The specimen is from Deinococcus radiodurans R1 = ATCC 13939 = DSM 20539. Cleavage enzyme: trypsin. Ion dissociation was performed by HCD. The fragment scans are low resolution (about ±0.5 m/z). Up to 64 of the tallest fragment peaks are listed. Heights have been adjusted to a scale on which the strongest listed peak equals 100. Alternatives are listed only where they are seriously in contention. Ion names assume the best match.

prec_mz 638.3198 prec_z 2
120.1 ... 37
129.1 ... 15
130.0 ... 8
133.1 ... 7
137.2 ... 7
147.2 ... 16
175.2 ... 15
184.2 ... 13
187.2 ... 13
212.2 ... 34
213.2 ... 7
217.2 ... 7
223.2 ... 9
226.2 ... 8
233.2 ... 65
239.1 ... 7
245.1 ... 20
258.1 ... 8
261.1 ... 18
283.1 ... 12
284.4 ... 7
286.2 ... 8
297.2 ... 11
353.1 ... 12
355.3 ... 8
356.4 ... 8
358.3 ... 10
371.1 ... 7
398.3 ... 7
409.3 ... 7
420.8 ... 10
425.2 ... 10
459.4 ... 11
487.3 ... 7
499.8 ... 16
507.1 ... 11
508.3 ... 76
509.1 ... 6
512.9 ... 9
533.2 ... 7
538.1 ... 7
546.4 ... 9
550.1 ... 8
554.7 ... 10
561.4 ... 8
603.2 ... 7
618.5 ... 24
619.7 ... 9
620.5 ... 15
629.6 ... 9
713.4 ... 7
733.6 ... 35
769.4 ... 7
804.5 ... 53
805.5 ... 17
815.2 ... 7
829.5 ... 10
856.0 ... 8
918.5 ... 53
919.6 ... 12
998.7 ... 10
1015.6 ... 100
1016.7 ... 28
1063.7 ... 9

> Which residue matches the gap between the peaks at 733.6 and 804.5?
The residue matching the gap of 70.9 is alanine (A), residue mass 71.0.

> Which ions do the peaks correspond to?
175.2 y1; 561.4 y5; 618.5 y6; 733.6 y7; 804.5 y8; 918.5 y9; 1015.6 y10; 508.3 y10(2+); 261.1 b2; 358.3 b3; 286.2 y2-H2O; 233.2 a2; 629.6 precursor-H2O(2+); 619.7 y6 M+1; 805.5 y8 M+1; 919.6 y9 M+1; 1016.7 y10 M+1

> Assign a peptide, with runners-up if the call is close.
* FIPNADGSLGER [very high, 99%]

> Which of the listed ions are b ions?
b2 and b3.

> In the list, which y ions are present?
y1, y5, y6, y7, y8, y9 and y10.

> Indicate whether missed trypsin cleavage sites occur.
No, none.

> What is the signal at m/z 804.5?
That peak, m/z 804.5, is y8: the last 8 residues (ADGSLGER), charge 1+.